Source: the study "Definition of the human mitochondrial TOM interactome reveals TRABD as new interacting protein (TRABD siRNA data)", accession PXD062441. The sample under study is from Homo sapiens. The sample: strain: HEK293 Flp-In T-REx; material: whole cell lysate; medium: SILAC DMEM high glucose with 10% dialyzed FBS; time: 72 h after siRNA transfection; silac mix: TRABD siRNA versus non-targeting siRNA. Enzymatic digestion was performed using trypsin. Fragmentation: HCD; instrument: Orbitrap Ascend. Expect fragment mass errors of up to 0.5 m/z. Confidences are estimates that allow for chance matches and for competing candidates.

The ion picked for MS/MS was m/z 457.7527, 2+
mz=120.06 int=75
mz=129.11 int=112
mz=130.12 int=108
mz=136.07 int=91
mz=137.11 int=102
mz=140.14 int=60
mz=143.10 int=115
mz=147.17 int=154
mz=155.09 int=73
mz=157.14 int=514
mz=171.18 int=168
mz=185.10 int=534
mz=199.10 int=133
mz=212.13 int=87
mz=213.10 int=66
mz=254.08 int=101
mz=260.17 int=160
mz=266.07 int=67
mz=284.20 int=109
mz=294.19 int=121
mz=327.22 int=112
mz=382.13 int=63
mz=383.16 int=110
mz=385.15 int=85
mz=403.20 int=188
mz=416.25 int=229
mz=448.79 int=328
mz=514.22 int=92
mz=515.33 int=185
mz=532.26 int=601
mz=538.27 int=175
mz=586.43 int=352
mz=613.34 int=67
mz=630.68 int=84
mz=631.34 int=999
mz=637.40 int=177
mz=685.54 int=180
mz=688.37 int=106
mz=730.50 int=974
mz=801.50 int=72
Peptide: ALLSDMVR(+10.01)
Match probability: 40%
Alternatives: something else (confidence 60%)
Explained peaks:
mz,ion
157.14,a2
185.10,y1 or b2
284.20,y2
385.15,b4
448.79,precursor-H2O^2+
613.34,b6-H2O
631.34,b6
730.50,y6 or b7